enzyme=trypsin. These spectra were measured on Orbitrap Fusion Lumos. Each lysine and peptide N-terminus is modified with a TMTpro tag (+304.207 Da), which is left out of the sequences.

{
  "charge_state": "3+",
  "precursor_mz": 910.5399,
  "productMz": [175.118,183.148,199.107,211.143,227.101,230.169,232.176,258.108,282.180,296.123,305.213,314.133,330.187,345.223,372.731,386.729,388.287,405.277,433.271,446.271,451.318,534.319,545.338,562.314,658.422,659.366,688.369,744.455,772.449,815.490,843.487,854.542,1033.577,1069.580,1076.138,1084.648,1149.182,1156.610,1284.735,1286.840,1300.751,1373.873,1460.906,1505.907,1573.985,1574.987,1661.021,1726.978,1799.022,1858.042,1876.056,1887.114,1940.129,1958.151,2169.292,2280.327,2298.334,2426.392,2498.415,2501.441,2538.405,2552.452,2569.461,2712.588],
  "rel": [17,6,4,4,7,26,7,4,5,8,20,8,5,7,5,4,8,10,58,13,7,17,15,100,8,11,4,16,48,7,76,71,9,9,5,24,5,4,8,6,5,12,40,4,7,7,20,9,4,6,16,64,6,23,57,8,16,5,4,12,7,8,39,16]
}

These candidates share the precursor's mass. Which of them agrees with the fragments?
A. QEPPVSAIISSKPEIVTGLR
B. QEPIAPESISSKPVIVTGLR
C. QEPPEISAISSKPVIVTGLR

Best fit: B

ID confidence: confident, 99%
Peak assignments:
175.118,y1
183.148,internal PI-CO
199.107,internal EP-CO
211.143,internal PI
227.101,internal EP
282.180,internal PIA
296.123,internal PES-H2O
305.213,intact tag
314.133,internal PES
345.223,y3
405.277,a1
433.271,b1
446.271,y4
534.319,a2
545.338,y5
562.314,b2
658.422,y6
659.366,b3
744.455,a4
772.449,b4
815.490,a5
843.487,b5
854.542,y8
1069.580,b7
1076.138,y18-NH3++
1084.648,y18++
1156.610,b8
1286.840,y9
1373.873,y10
1460.906,y11
1573.985,y12
1574.987,y12 isotope
1661.021,y13
1858.042,b12-H2O
1876.056,b12
1887.114,y15
1940.129,y16-H2O
1958.151,y16